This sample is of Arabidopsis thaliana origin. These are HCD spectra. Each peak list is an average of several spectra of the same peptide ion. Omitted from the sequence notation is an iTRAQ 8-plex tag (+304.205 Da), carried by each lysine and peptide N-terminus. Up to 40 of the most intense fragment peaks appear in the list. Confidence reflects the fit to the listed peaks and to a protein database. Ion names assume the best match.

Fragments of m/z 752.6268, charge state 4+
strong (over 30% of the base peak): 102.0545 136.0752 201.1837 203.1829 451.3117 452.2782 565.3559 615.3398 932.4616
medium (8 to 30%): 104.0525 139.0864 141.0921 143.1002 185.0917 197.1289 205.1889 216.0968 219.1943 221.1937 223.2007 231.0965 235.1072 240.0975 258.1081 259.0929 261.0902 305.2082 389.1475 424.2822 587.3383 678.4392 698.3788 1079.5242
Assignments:
y1	451.3117
y2	565.3559
y3	678.4392
b1	452.2782
b2	615.3398
b5	932.4616
b6	1079.5242
b3-H2O	698.3788
a1	424.2822
a2	587.3383
int NT	216.0968
int TE	231.0965
int EQ-H2O	240.0975
int EQ	258.1081
int EE	259.0929
int EM	261.0902
int MEQ	389.1475
E immonium	102.0545
M immonium	104.0525
Y immonium	136.0752
intact tag	305.2082
First choice: FYTTDFEEMEQLFNTEINK
Chance of being right: 90%
PTMs: only the fixed ones
Chemical formula: C122[13C]14H203N29[15N]2O43S
Calculated mass: 3006.4782 Da
Protein: Magnesium-protoporphyrin IX monomethyl ester [oxidative] cyclase, chloroplastic (CRD1, Q9M591)
Organism: Arabidopsis thaliana